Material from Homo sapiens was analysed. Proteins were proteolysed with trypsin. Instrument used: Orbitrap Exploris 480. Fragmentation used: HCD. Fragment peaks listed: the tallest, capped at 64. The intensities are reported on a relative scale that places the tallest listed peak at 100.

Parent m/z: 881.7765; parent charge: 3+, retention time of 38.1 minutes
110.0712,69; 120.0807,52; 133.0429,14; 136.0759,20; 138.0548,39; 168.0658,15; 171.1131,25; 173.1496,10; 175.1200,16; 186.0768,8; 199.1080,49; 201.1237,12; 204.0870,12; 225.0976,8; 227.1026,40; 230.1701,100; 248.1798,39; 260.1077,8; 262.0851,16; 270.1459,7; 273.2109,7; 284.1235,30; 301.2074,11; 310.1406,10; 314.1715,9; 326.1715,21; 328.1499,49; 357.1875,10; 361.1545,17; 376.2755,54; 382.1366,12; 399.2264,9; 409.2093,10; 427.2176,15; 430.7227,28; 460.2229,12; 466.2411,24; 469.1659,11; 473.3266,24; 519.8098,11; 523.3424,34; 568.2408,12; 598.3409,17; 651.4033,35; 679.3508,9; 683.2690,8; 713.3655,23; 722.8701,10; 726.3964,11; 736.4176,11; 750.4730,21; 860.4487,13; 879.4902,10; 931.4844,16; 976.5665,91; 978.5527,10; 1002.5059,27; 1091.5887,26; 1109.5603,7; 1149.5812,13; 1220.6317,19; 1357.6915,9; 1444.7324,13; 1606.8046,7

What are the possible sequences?
TPEVTC[Carbamidomethyl]VVVDVSHEDPEVQFK[TMT6plex] 99%

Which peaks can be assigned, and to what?
110.0712 Imm-H
120.0807 Imm-F
133.0429 Imm-C(cam)
171.1131 a2
199.1080 b2
201.1237 internal VT
225.0976 internal SH
227.1026 internal PE
230.1701 whole tag
260.1077 internal C[Carbamidomethyl]V
262.0851 internal TC[Carbamidomethyl]
310.1406 b3-H2O
314.1715 internal VVD
326.1715 internal PEV
328.1499 b3
361.1545 internal VTC[Carbamidomethyl]
376.2755 y1
382.1366 internal HED
399.2264 a4
409.2093 b4-H2O
427.2176 b4
460.2229 internal VTC[Carbamidomethyl]V
469.1659 internal SHED
523.3424 y2
651.4033 y3
679.3508 y9++
722.8701 y10++
750.4730 y4
976.5665 y6
1091.5887 y7
1149.5812 y18-H2O++
1220.6317 y8
1357.6915 y9
1444.7324 y10

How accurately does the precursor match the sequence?
The theoretical m/z is 881.7773, which gives an error of -0.9 ppm.

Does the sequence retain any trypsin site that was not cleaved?
None present.

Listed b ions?
b2, b3 and b4.

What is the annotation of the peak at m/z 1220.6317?
m/z 1220.6317, ion y8, the last 8 residues (EDPEVQFK), charge 1+.